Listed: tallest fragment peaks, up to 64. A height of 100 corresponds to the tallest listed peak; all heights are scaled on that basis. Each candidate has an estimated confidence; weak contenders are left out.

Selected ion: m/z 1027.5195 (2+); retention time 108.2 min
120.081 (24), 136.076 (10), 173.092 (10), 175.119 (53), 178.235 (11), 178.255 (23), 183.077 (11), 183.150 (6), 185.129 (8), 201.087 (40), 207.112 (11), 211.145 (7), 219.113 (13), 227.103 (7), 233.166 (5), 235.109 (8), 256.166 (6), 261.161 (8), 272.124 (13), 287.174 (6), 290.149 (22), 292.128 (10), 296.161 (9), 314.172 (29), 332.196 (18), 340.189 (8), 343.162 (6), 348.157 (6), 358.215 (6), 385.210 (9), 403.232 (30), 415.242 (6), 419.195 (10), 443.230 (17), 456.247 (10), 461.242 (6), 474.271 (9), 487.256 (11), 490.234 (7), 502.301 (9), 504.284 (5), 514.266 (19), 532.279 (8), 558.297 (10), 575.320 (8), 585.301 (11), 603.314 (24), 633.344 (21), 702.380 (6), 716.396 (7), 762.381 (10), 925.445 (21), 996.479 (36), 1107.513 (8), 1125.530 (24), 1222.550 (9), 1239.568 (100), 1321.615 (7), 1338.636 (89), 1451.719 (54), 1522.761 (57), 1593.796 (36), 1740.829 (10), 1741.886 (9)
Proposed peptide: EALFAALVNEAYEMVLDR, 99%
Modifications: none; Matched intensity: 83%; Bond coverage: 16 of 17; Residues whose order the peaks leave open: E1-A2
Ions assigned: 120.081 = F immonium | 136.076 = Y immonium | 173.092 = a2 | 175.119 = y1 | 183.077 = b2-H2O | 185.129 = int(AL) | 201.087 = b2 | 207.112 = int(AY-CO) | 219.113 = int(FA) | 233.166 = int(LF-CO) | 235.109 = int(AY) | 256.166 = int(AAL) | 261.161 = int(LF) | 290.149 = y2 | 296.161 = b3-H2O | 314.172 = b3 | 332.196 = int(ALF) | 343.162 = int(VNE) | 403.232 = y3 | 443.230 = b4-H2O | 456.247 = int(LVNE) | 461.242 = b4 | 502.301 = y4 | 504.284 = a5 | 514.266 = b5-H2O | 532.279 = b5 | 575.320 = a6 | 585.301 = b6-H2O | 603.314 = b6 | 633.344 = y5 | 716.396 = b7 | 762.381 = y6 | 925.445 = y7 | 996.479 = y8 | 1107.513 = y9-H2O | 1125.530 = y9 | 1222.550 = y10-NH3 | 1239.568 = y10 | 1321.615 = y11-NH3 | 1338.636 = y11 | 1451.719 = y12 | 1522.761 = y13 | 1593.796 = y14

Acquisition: This sample is of Moorella thermoacetica ATCC 39073 origin. Sample details: strain: ATCC 39073. Digestion enzyme: trypsin. Spectra from Orbitrap Fusion Lumos, fragmentation method HCD.